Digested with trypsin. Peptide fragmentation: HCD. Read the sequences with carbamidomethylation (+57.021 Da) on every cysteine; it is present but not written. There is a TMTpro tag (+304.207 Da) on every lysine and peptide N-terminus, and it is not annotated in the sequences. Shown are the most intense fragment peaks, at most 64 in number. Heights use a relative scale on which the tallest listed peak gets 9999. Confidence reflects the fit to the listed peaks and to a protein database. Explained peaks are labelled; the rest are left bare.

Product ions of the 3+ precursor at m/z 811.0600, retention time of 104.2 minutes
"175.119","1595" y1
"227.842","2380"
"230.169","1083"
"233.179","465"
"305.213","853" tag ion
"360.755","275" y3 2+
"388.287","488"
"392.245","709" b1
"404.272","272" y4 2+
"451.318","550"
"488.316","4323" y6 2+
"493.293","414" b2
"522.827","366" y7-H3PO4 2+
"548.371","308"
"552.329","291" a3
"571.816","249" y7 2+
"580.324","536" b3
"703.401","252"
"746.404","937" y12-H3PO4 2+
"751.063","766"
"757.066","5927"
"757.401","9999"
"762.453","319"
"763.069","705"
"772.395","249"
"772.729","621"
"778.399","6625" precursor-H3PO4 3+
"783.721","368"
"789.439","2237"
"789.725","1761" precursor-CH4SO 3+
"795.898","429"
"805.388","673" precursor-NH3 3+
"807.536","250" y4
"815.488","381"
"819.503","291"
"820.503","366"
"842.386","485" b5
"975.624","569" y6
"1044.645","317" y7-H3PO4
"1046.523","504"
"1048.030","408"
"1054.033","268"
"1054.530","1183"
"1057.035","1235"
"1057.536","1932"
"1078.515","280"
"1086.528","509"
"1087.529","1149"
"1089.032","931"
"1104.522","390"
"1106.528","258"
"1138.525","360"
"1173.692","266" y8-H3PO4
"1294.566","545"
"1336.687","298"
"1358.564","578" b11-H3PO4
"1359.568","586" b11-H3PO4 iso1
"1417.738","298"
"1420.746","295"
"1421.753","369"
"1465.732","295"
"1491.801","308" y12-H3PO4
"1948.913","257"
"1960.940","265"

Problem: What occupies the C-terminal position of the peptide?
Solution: R, arginine.

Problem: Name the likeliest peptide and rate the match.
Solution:
* STSM[+15.9949]DSGSSES[+79.9663]PASLKR (0.99)

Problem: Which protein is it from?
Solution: Intersectin-1 (ITSN1, Q15811), residues 976 to 992.

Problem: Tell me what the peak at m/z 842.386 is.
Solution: m/z 842.386 is identified as b5, representing the first 5 residues (STSMD), charge 1+.